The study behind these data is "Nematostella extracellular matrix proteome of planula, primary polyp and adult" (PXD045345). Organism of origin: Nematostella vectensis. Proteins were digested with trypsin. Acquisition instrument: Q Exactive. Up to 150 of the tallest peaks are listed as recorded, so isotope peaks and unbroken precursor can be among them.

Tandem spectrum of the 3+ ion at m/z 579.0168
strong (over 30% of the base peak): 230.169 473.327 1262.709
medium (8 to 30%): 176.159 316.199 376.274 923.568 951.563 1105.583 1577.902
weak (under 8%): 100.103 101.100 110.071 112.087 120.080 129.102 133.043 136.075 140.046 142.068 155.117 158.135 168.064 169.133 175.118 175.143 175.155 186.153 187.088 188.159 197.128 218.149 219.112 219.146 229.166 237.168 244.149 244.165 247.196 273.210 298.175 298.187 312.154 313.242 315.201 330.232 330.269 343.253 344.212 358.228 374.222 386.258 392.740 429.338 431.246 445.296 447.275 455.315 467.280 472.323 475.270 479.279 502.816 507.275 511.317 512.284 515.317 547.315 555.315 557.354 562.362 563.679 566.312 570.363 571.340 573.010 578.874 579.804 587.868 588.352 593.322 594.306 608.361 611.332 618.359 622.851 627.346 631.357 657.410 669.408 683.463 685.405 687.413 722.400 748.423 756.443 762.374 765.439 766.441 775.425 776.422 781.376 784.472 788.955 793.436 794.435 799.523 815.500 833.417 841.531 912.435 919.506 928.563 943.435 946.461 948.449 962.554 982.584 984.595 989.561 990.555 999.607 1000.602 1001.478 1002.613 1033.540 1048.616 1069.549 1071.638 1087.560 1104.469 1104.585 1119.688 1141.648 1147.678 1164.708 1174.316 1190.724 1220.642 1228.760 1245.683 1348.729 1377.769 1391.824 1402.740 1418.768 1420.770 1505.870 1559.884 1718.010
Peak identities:
376.274  y1
473.327  y2
237.168  y2^2
588.352  y3
784.472  y5
392.740  y5^2
1228.760  y7
1391.824  y8
344.212  b1
507.275  b2
594.306  b3
951.563  b4
1048.616  b5
1147.678  b6
1262.709  b7
455.315  y2-H2O
669.408  y4-H2O
562.362  y6-H2O^2
467.280  b4-H2O^2
1245.683  b7-NH3
622.851  b7-H2O^2
479.279  a2
566.312  a3
923.568  a4
1119.688  a6
573.010  precursor-H2O^3
169.133  internal PV-CO
197.128  internal PV
312.154  internal PVD
445.296  internal SK[+229.1629]
608.361  internal YSK[+229.1629]
136.075  Y immonium
230.169  tag ion
Best candidate: [+229.1629]-NYSK[+229.1629]PVDPK[+229.1629]
Confidence in the match: near certain, 99%
Alternatives: none
Theoretical neutral mass: 1734.0285 Da
Error: +0.1 ppm
Matched intensity: 58%
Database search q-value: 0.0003
Protein match: Cell division cycle protein 16 homolog (NEMVEDRAFT_v1g181564, A7RT01)
Position in protein: 208-216
Species: Nematostella vectensis
Residues the ladder does not order: none